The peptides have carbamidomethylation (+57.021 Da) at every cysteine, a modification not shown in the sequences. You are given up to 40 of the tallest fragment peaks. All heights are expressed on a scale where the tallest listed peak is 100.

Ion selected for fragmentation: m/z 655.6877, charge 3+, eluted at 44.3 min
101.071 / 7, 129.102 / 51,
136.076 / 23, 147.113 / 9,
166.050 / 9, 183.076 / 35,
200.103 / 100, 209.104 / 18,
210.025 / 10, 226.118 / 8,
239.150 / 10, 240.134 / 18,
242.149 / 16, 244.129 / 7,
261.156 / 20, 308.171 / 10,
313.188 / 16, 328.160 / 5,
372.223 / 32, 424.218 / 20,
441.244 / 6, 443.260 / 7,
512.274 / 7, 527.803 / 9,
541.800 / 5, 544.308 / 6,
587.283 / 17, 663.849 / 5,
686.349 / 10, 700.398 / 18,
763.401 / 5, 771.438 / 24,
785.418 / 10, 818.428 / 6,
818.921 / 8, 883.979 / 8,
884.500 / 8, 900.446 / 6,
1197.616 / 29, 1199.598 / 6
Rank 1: AQIQAQKPSIDVVYYNK - very strong
Calculated mass: 1964.0367 Da; Matched intensity: 64%; Protein: Sideroflexin-3 (Sfxn3, Q9JHY2); Location: 303-319; Taxon: Rattus norvegicus; Precursor neutral mass: 1964.041 Da
Explained peaks:
147.113 → y1+
261.156 → y2+
424.218 → y3+
587.283 → y4+
686.349 → y5+
785.418 → y6+
900.446 → y7+
1197.616 → y10+
200.103 → b2+
313.188 → b3+
441.244 → b4+
129.102 → y1-H2O+
244.129 → y2-NH3+
818.428 → y14-NH3++
183.076 → b2-NH3+
242.149 → int. QI
328.160 → int. QAQ
512.274 → int. PSIDV
101.071 → imm(Q)
136.076 → imm(Y)

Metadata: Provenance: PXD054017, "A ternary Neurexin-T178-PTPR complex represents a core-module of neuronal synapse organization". Species listed for the study: Mus musculus and Rattus norvegicus. For digestion, trypsin was used.